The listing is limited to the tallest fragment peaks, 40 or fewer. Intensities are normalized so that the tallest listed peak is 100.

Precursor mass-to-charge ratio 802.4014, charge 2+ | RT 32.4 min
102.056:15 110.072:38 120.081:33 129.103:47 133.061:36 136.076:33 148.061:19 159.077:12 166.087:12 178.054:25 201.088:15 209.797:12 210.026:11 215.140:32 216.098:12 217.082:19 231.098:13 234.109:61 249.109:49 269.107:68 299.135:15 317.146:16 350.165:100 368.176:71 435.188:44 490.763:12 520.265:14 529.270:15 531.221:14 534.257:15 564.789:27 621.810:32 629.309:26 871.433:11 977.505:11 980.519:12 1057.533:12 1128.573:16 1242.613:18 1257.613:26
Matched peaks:
148.061	y1+
249.109	y2+
980.519	b9+
490.763	b9++
1242.613	b11+
621.810	b11++
231.098	y2-H2O+
102.056	immonium E
110.072	immonium H
120.081	immonium F
Best match: KLVHNASTEFDLTE
Confidence in the match: 0.90
Other possibilities: none in contention
Molecular formula: C70H110N18O25
Mass error: -0.4 ppm
Explained intensity: 23%
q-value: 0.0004
Observed mass: 1602.788 Da
Residues whose order the peaks leave open: K1-E9, F10-D11

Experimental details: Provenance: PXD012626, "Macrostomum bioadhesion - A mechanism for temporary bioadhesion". Taxon: Macrostomum lignano. Conditions of this sample: strain: DV1; material: tail tissue; extract: deglycosylated. The sample was digested using Lys-N. Data were collected with HCD fragmentation on Q Exactive.